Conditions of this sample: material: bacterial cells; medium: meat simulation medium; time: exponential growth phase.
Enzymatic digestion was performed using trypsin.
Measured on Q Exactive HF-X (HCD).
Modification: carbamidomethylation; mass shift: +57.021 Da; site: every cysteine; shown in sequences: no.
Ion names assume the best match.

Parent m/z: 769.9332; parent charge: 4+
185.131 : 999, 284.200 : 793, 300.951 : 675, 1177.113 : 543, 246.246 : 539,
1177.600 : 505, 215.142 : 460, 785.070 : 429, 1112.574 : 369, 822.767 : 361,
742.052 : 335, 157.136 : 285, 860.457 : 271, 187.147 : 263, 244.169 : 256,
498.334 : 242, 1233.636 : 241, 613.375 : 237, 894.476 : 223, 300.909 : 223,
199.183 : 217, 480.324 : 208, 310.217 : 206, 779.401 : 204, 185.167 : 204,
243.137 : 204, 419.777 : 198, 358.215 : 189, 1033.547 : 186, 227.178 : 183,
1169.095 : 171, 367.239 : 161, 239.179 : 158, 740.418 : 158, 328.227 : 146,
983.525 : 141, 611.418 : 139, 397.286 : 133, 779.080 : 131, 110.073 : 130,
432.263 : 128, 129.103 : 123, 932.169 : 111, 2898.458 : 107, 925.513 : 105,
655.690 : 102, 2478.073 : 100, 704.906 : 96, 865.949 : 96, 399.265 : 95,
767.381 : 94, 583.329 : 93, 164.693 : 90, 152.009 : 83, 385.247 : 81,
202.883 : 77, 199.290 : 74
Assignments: Imm-H at 110.073; y1-H2O at 129.103; a2 at 157.136; b2 at 185.131; internal LT-CO at 187.147; internal LI-CO at 199.183; internal LT at 215.142; internal LI at 227.178; internal IE at 243.137; y2 at 244.169; b3 at 284.200; internal LTL-H2O at 310.217; internal LTL at 328.227; y3 at 358.215; internal AVLT at 385.247; b4 at 397.286; y8++ at 432.263; b5-H2O at 480.324; b5 at 498.334; b6 at 611.418; y6 at 613.375; y18+++ at 655.690; y21+++ at 742.052; y22+++ at 785.070; y23+++ at 822.767; y24+++ at 860.457; y17++ at 925.513; y19++ at 1033.547; y21++ at 1112.574; y22++ at 1177.113; y23++ at 1233.636
Best match: IAVLTLIEGTTDEEIAKDVAMHIAAINPK
Certainty: 0.90
Modified residues: none | Formula: C136H230N34O44S | Calculated mass: 3075.6526 Da | Explained intensity: 64% | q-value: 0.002 | Stretches of unproven order: I1-A2, G9-T10, E13-M21, H22-I23, A24-I26, P28-K29